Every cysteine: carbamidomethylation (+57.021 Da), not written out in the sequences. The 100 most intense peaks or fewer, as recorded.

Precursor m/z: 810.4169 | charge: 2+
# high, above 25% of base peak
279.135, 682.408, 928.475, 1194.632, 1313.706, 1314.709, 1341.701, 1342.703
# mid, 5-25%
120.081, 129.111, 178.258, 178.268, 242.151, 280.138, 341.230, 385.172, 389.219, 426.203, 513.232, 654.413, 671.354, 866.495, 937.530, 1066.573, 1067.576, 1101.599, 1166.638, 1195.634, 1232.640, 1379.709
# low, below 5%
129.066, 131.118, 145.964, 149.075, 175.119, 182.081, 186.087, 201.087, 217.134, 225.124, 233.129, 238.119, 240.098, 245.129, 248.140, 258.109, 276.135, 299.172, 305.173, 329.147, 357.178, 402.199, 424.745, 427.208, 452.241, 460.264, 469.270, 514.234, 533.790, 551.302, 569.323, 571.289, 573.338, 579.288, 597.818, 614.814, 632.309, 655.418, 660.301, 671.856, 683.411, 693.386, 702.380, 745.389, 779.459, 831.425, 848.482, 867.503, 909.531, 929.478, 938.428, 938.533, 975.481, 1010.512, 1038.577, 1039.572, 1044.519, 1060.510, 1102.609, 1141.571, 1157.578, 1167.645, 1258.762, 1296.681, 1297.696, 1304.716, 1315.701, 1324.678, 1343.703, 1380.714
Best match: AIRPMLPSAEQFPY - 0.99
Modified residues: none
Calculated monoisotopic mass: 1618.8177 Da
Mass error: +0.9 ppm
Explained intensity: 74%
Bonds covered: 10 of 13
Observed mass: 1618.819 Da
Order not fixed by the main ion series: A1-R3, P4-M5
Peak identities: Imm-F 120.081 | y1 182.081 | internal AE 201.087 | internal FP-28 217.134 | internal EQ-18 240.098 | internal FP 245.129 | internal QF-28 248.140 | internal EQ 258.109 | internal QF 276.135 | y2 279.135 | y2+i 280.138 | internal AEQ 329.147 | b3 341.230 | internal PSAE 385.172 | b8-18^2 424.745 | y3 426.203 | y3+i 427.208 | b9-18^2 460.264 | b9^2 469.270 | internal PSAEQ 513.232 | internal PSAEQ+i 514.234 | b10^2 533.790 | b5 569.323 | b11^2 597.818 | a6 654.413 | a6+i 655.418 | internal PSAEQF 660.301 | b12^2 671.354 | b12^2+i 671.856 | b6 682.408 | b6+i 683.411 | b7 779.459 | b8-18 848.482 | b8 866.495 | b8+i 867.503 | a9 909.531 | b9 937.530 | y8 938.428 | b9+i 938.533 | a10 1038.577 | a10+i 1039.572 | b10 1066.573 | b10+i 1067.576 | a11 1166.638 | a11+i 1167.645 | b11 1194.632 | b11+i 1195.634 | a12 1313.706 | a12+i 1314.709 | a12+2i 1315.701 | b12-17 1324.678 | b12 1341.701 | b12+i 1342.703 | b12+2i 1343.703

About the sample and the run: Sampled organism(s): Rhizobium etli CFN 42. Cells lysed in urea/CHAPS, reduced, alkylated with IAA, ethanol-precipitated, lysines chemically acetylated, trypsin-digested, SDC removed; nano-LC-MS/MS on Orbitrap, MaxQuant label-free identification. Conditions of this sample: strain: CFN42; material: free-living cells; setting: free-living culture; time: 6 h growth; medium: minimal medium with ammonium chloride and succinate. Proteins were cut into peptides with trypsin. Instrument: LTQ; fragmentation: HCD.